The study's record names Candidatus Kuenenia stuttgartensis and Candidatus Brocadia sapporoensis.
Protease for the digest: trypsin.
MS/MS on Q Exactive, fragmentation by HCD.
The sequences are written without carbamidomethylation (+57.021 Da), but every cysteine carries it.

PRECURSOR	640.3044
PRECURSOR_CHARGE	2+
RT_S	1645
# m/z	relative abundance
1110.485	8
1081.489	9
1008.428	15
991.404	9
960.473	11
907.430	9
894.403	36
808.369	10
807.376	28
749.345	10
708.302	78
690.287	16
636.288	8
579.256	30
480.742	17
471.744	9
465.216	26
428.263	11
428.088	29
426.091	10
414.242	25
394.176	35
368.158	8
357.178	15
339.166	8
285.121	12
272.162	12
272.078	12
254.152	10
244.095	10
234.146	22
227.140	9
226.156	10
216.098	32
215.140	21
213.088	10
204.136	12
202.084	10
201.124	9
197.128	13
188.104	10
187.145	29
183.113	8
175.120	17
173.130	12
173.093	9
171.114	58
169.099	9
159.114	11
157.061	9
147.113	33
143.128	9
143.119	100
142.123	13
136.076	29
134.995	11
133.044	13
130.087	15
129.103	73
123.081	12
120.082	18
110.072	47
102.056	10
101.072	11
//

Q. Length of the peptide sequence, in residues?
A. Length: 12 residues.

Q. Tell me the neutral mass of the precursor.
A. That works out to 1278.594 Da: (m/z − 1.00728) × 2.

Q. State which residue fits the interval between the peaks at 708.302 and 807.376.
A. The gap equals 99.074 and corresponds to valine (V), which has a residue mass of 99.068.

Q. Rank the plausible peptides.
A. GLTNSVENACSK - very high, 99%

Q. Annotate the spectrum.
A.
mz,ion
102.06,Imm-E
129.10,y(1)-H2O
130.09,y(1)-NH3
133.04,Imm-C(cam)
143.12,a(2)
147.11,y(1)
171.11,b(2)
187.15,internal LT-CO
188.10,internal TN-CO
197.13,internal LT-H2O
202.08,internal NS
215.14,internal LT
216.10,internal TN
234.15,y(2)
244.10,internal EN
254.15,b(3)-H2O
272.16,b(3)
394.18,y(3)
465.22,y(4)
579.26,y(5)
690.29,y(6)-H2O
708.30,y(6)
807.38,y(7)
894.40,y(8)